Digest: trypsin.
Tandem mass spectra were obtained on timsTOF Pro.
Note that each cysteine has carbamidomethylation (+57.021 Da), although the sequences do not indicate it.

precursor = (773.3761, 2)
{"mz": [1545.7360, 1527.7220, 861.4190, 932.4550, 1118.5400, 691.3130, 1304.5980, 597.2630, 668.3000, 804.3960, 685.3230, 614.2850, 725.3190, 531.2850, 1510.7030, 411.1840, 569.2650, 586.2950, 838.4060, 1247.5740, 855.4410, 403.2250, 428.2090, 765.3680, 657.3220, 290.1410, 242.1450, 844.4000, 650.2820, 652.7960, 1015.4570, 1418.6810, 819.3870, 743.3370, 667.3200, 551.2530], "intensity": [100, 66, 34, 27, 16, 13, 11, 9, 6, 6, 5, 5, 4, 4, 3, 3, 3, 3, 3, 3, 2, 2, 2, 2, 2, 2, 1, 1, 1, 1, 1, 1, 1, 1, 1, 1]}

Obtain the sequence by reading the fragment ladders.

The precursor ion at m/z 773.3761 carries charge 2+, so its neutral mass is 1544.738 Da.

y ladder from the C-terminus, baseline water + proton = 19.018:
y2 290.1410: +271.1232 = a gap consistent with D + R
y3 403.2250: +113.0840 = L/I
y4 531.2850: +128.0600 = Q
y5 691.3130: +160.0280 = C(+57.02)
y6 804.3960: +113.0830 = L/I
y7 861.4190: +57.0230 = G
y8 932.4550: +71.0360 = A
y9 1118.5400: +186.0850 = W
y10 1247.5740: +129.0340 = E
y11 1304.5980: +57.0240 = G
From the last y ion to the whole peptide (MH+): 241.15 = a gap consistent with L/I + Q

From the N-terminus, the b series, with one proton (1.007) as its origin:
b2 242.1450: +241.1377 = a gap consistent with L/I + Q
b? 428.2090: +186.0640 = a gap consistent with W, or A + D, or E + G
b? 614.2850: +186.0760 = W
b? 685.3230: +71.0380 = A
b? 855.4410: +170.1180 = a gap consistent with A + V, or G + L/I
b? 1015.4570: +160.0160 = C(+57.02)

What the steps support is (241.1377 Da)GEWAGLCQL(271.1232 Da); they leave the rest open. I and L are not distinguished.

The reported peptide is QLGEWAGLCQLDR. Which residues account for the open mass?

The gap of 241.1377 is QL, calculated 241.143.
The gap of 271.1232 is DR, calculated 271.128.
Calculated mass 1544.741 Da; observed 1544.738 Da.

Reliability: 0.99
Peak labels: b2 = 242.1450, y2 = 290.1410, y3 = 403.2250, b4-NH3 = 411.1840, b4 = 428.2090, y4 = 531.2850, y9-NH3(2+) = 551.2530, a5 = 586.2950, b5-NH3 = 597.2630, b5 = 614.2850, y11(2+) = 652.7960, b6-H2O = 667.3200, b6-NH3 = 668.3000, b6 = 685.3230, y5 = 691.3130, b7-NH3 = 725.3190, y6 = 804.3960, b8-NH3 = 838.4060, y7-NH3 = 844.4000, b8 = 855.4410, y7 = 861.4190, y8 = 932.4550, b9 = 1015.4570, y9 = 1118.5400, y10 = 1247.5740, y11 = 1304.5980, prec = 1545.7360